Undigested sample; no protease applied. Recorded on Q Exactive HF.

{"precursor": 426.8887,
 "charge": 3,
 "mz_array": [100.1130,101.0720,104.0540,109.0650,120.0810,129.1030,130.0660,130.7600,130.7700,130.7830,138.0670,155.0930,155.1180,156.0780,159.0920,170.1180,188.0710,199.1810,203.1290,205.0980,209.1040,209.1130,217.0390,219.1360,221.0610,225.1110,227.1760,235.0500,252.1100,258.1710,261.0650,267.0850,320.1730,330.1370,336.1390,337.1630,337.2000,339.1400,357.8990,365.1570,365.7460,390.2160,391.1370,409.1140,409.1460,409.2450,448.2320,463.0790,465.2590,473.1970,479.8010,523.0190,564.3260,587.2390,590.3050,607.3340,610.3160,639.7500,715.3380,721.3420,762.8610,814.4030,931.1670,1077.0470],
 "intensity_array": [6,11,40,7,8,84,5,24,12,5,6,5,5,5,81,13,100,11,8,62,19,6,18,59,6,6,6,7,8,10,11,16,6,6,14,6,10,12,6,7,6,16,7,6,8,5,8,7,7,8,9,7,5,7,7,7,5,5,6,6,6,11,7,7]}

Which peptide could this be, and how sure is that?
KAHQVKNHMW
Match probability: 99%

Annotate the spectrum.
- 101.0720: Imm-Q
- 104.0540: Imm-M
- 159.0920: Imm-W
- 205.0980: y1
- 320.1730: b3-NH3
- 336.1390: y2
- 337.1630: int AHQ
- 337.2000: b3
- 448.2320: b4-NH3
- 465.2590: b4
- 473.1970: y3
- 564.3260: b5
- 587.2390: y4
- 715.3380: y5
- 814.4030: y6

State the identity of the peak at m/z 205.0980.
m/z 205.0980 corresponds to y1, i.e. the last residue (W), charge 1+.